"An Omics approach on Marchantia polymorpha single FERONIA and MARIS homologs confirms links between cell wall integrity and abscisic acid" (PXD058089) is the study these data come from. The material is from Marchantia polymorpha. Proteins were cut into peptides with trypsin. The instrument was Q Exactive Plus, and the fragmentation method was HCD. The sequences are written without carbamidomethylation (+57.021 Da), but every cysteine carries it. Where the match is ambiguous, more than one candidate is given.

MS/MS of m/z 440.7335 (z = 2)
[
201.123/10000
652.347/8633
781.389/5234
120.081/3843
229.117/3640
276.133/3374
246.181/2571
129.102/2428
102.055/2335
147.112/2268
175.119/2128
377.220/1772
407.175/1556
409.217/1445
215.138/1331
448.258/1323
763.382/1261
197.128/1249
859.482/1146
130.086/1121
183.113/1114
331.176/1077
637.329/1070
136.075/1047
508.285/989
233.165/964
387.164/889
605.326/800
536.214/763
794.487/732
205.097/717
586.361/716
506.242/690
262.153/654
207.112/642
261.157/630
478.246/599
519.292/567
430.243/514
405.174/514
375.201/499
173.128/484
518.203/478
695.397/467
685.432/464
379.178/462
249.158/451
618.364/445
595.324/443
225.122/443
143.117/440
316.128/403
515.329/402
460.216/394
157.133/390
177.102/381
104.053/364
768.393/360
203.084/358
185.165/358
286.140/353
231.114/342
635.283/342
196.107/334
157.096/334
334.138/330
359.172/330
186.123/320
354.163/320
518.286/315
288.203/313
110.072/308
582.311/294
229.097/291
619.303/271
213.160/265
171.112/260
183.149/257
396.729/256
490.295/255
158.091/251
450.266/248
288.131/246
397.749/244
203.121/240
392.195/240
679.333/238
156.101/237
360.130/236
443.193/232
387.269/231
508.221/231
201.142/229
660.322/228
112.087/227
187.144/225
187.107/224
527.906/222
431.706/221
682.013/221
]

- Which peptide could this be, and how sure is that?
  VEGFAMVK (confidence 99%)

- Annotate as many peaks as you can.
  a2 201.123
y6 652.347
y7 781.389
immonium F 120.081
b2 229.117
int GFA 276.133
y2 246.181
y1-H2O 129.102
immonium E 102.055
y1 147.112
y3 377.220
int GFAM 407.175
y4 448.258
y7-H2O 763.382
y1-NH3 130.086
int GF 205.097
int EGFA 405.174
y5 595.324
int EGF-H2O 316.128
int GF-CO 177.102
immonium M 104.053
int AM 203.084
b3 286.140
int MV 231.114
b6 635.283
int EGF 334.138
int MV-CO 203.121